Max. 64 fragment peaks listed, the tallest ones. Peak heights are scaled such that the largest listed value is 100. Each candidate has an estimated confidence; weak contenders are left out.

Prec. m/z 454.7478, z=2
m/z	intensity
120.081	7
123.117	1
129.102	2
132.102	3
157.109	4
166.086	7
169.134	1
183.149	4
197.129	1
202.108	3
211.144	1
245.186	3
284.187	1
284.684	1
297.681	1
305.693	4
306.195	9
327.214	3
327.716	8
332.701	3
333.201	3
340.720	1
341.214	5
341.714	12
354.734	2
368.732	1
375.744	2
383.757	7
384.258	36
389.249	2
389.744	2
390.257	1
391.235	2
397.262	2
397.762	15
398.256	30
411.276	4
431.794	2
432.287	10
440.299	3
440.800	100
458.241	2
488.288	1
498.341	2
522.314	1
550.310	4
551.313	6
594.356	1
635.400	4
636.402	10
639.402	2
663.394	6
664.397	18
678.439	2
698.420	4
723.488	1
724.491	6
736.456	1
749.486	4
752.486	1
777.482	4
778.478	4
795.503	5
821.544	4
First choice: VPPPPPSAF - fairly high
Modified residues: none
Formula: C45H65N9O11
Theoretical neutral mass: 907.4804 Da
Mass error: +0.8 ppm
Intensity explained: 5%
Protein match: Multiple PDZ domain protein (MPDZ, O75970)
Residues: 1297-1305
Organism: Homo sapiens
Neutral mass: 907.481 Da
Order taken from the database: V1-P2, P6-A8
Matched peaks: immonium F (120.081), y_1 (166.086), b_4 (391.235), a_2 (169.134), b_2 (197.129), b_5 (488.288)

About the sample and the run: Sampled organism(s): Homo sapiens. The peptides were not produced by a protease digestion step. The instrument in this experiment was Orbitrap Eclipse; ions were fragmented by HCD.